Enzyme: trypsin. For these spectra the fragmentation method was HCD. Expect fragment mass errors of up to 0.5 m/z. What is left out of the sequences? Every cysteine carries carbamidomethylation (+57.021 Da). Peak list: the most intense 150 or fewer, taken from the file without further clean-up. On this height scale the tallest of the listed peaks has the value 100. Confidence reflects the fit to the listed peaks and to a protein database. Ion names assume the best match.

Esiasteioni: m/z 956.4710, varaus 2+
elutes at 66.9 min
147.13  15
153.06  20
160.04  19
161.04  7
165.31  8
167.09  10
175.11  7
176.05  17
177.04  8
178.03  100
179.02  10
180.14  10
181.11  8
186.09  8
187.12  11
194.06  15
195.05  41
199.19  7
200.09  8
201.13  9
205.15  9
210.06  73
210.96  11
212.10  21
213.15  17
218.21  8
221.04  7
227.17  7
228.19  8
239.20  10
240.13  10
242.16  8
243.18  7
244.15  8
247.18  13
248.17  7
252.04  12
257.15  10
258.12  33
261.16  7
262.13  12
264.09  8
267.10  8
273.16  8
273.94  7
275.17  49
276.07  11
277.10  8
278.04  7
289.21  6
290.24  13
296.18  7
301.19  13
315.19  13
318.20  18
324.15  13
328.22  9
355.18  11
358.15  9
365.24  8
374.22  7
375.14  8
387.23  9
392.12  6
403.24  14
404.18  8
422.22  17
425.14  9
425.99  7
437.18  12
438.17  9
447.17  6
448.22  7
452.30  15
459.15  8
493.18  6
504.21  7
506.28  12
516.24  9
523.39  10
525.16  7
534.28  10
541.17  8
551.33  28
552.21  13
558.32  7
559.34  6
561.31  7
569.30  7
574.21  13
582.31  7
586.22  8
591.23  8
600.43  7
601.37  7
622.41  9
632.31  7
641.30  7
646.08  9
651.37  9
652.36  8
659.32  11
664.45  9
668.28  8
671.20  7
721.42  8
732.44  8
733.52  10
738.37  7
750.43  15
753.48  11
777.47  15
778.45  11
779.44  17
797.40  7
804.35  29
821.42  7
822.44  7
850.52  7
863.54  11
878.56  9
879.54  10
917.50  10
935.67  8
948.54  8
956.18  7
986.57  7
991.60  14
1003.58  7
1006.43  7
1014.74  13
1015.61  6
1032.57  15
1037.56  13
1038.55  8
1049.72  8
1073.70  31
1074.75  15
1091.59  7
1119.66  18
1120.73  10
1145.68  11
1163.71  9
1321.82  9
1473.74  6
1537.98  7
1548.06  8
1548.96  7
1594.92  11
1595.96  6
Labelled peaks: {"147.13": "y(1)", "153.06": "a(1)", "181.11": "b(1)", "258.12": "y(2)-NH3", "275.17": "y(2)", "290.24": "a(2)", "318.20": "b(2)", "375.14": "b(3)", "422.22": "y(3)", "534.28": "y(4)-NH3", "551.33": "y(4)", "552.21": "y(4) isotope", "591.23": "b(5)", "622.41": "y(5)", "732.44": "y(6)-H2O", "738.37": "b(6)", "750.43": "y(6)", "821.42": "b(7)-H2O", "863.54": "y(7)", "1073.70": "y(9)", "1074.75": "y(9) isotope", "1321.82": "y(11)", "1473.74": "b(13)-NH3", "1594.92": "y(14)", "1595.96": "y(14) isotope"}
Putative IDs:
1. (carb)-HHGSEFTPLLQAEFQK (confidence 0.85)
Mods: carbamylation on the N-terminus | Error: -0.0 ppm | Explained intensity: 21% | Bonds covered: 13 of 15 | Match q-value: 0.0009 | Measured neutral mass: 1910.927 Da